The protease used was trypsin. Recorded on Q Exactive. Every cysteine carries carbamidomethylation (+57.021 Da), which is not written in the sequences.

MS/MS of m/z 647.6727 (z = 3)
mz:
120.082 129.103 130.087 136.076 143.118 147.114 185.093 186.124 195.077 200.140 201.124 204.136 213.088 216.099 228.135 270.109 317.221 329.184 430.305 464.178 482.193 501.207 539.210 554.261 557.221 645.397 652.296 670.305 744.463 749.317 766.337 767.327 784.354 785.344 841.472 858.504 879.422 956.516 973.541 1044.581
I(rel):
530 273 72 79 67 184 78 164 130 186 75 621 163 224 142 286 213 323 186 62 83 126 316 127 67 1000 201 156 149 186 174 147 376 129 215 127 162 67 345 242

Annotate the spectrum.
y1 +K 147.114, y2 +G 204.136, y3 +I 317.221, y4 +L 430.305, y6 +SQ 645.397, y7 +V 744.463, y8 +N 858.504, y9 +D 973.541, y10 +A 1044.581, b6 557.221, b7 +L 670.305, b8 +N 784.354, y1-H2O 129.103, y1-NH3 130.087, y2-H2O 186.124, y8-NH3 841.472, y9-NH3 956.516, b2-H2O 213.088, b3-H2O 270.109, b5-H2O 482.193, b6-H2O 539.210, b7-H2O 652.296, b8-H2O 766.337, b8-NH3 767.327, b9-H2O 879.422, LN-CO internal 200.140, SQ internal 216.099, LN internal 228.135, SQL internal 329.184

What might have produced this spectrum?
  ETGPDGLNIADNVSQLIGK (secure, 99%)

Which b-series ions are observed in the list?
b6, b7 and b8.

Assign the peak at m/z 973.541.
m/z 973.541, ion y9, the last 9 residues (DNVSQLIGK), charge 1+.

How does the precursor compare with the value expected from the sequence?
Error +5.8 ppm vs. calculated m/z 647.6690.

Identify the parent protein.
Cysteine synthase, mitochondrial (OASC, Q43725), residues 105 to 123 (other genes whose proteins hold it: 2).